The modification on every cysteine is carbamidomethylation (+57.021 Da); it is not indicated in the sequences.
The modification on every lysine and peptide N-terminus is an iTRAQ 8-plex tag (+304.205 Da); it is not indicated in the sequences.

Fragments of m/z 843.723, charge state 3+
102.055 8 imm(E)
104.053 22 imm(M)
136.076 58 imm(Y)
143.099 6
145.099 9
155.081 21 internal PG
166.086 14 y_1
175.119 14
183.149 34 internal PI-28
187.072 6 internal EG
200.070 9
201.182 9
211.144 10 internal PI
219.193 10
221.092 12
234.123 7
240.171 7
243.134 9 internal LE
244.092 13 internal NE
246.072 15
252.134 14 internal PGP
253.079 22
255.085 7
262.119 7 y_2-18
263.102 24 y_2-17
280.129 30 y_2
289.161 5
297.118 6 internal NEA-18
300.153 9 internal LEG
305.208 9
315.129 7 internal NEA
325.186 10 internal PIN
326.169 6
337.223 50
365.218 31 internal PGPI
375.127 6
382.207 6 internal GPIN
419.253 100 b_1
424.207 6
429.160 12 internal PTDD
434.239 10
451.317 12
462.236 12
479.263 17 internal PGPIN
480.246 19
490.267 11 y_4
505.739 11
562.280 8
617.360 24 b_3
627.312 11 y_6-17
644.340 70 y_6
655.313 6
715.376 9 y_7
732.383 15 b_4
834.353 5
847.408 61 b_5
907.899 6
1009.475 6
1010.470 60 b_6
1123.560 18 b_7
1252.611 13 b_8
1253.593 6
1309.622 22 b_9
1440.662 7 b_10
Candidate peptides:
- NPTDDYLEGMMNEAPGPINF | 99%
Calculated monoisotopic mass: 2528.1506 Da; Explained intensity: 72%; Backbone bonds with an ion: 14 of 19; From protein: Putative myosin regulatory light chain 2 smooth muscle (C7M84_016912, A0A423SLL0); Residues: 64-83; Species: Penaeus vannamei; Neutral mass: 2528.147 Da; Specificity: one end was not made by the enzyme

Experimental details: Sample: Penaeus vannamei. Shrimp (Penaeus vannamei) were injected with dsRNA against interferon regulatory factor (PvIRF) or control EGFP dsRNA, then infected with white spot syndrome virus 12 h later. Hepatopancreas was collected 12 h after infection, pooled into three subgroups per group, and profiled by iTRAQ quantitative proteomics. The sample: material: hepatopancreas; treatment: white spot syndrome virus infection; time: 12 h post infection. enzyme=trypsin. Data acquired on Q Exactive HF.